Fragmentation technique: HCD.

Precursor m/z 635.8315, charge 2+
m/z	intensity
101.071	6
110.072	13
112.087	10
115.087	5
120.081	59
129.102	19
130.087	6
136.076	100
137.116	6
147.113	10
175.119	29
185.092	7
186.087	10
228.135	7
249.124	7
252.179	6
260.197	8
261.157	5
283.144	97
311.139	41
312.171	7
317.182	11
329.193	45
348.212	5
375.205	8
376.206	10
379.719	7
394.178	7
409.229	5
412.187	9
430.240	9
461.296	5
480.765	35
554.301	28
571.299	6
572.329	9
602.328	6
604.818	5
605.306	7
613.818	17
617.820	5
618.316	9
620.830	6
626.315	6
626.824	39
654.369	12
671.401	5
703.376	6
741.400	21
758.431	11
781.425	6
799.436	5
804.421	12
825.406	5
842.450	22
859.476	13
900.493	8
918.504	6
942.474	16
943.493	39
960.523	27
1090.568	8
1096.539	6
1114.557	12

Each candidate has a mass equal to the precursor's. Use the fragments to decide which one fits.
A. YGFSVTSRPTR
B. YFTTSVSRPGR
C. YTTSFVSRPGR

YFTTSVSRPGR, listed as B. The counts of b and y ions that match are 3 for A, 15 for B and 7 for C.

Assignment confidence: 0.99
Annotated peaks: 112.087 = imm. R-17; 120.081 = imm. F; 136.076 = imm. Y; 175.119 = y1; 249.124 = internal FT; 283.144 = a2; 311.139 = b2; 312.171 = y3-17; 329.193 = y3; 379.719 = y7^2; 394.178 = b3-18; 412.187 = b3; 430.240 = y8^2; 480.765 = y9^2; 554.301 = y10^2; 572.329 = y5; 626.824 = precursor-18^2; 654.369 = y6-17; 671.401 = y6; 741.400 = y7-17; 758.431 = y7; 842.450 = y8-17; 859.476 = y8; 942.474 = b8; 943.493 = y9-17; 960.523 = y9; 1090.568 = y10-17; 1096.539 = b10